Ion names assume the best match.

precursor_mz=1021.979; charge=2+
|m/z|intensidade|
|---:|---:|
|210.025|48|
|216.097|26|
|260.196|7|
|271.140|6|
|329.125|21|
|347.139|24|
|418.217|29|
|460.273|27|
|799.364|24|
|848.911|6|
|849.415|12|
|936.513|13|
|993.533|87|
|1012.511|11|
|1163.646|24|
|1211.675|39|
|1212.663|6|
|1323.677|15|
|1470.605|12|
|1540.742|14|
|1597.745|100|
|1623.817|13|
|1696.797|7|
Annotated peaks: 1597.745 y15+ | 993.533 y9+ | 460.273 y4+ | 216.097 b3+ | 799.364 y15++ | 347.139 b4+ | 1163.646 y11+ | 329.125 b4-H2O+ | 1323.677 y12+ | 1540.742 y14+ | 936.513 y8+ | 849.415 y16++ 13C | 1470.605 b15+ | 1696.797 y16+ | 260.196 y2+ | 848.911 y16++
Possible peptides:
  GASMVGGC(cam)C(cam)GIGPEHIAELK, almost certain
Chemical formula: C84H139N25O28S3; Theoretical neutral mass: 2041.9384 Da; Intensity explained: 73%; Bonds covered: 11 of 19; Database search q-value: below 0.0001; Source protein: Homocysteine S-methyltransferase family protein (PP_0658, Q88Q40); Species: Pseudomonas putida; Neutral mass: 2041.943 Da; Residues whose order the peaks leave open: G1-S3, G7-C8, G10-I11, P13-H15, A17-E18, L19-K20

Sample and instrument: organism=Pseudomonas putida KT2440. Sample conditions: strain: PaW85 (KT2440 isogenic); material: whole cells; genotype: rluA deletion; medium: M9 glucose + casamino acids; time: mid-log phase. Protease used: trypsin. Spectrometer: LTQ Orbitrap XL.